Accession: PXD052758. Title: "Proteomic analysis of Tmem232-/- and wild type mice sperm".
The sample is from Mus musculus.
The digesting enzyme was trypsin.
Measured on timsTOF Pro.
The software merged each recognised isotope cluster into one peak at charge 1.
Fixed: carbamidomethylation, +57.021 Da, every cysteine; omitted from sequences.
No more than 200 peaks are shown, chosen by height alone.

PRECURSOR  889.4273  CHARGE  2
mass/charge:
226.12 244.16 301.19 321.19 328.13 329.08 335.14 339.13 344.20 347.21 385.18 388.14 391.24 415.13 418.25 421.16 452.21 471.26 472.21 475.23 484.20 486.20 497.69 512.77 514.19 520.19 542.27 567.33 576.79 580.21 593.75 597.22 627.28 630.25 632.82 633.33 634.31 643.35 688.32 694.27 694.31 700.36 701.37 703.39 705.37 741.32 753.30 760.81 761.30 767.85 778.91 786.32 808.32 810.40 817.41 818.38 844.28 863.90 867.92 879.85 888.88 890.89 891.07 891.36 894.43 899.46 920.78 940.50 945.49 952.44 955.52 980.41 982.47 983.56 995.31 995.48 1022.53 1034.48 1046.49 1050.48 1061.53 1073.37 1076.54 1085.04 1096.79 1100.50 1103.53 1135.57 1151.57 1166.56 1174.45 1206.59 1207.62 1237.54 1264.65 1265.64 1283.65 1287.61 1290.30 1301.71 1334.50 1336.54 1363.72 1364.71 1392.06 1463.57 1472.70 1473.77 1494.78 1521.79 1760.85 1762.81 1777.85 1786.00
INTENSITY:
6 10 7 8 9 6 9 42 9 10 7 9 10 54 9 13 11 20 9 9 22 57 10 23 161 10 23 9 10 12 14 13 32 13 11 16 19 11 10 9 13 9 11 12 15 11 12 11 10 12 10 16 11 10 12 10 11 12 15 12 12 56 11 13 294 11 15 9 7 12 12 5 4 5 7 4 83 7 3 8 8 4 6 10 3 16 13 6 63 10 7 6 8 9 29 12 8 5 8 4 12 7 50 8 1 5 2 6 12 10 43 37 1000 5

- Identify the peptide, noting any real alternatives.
  1. [-17.0265]-QGDMVLEKPYSEATAR, 0.99

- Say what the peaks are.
  347.21 = y3+; 418.25 = y4+; 634.31 = y6+; 894.43 = y8+; 1022.53 = y9+; 1151.57 = y10+; 1264.65 = y11+; 632.82 = y11++; 1363.72 = y12+; 1494.78 = y13+; 415.13 = b4+; 514.19 = b5+; 627.28 = b6+; 1777.85 = p+; 344.20 = MVL internal

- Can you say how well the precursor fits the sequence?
  Compared with the calculated m/z (889.4249), the error amounts to +2.7 ppm.

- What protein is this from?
  Mitochondrial inner membrane m-AAA protease component AFG3L2 (Afg3l2, Q8JZQ2), residues 679 to 694.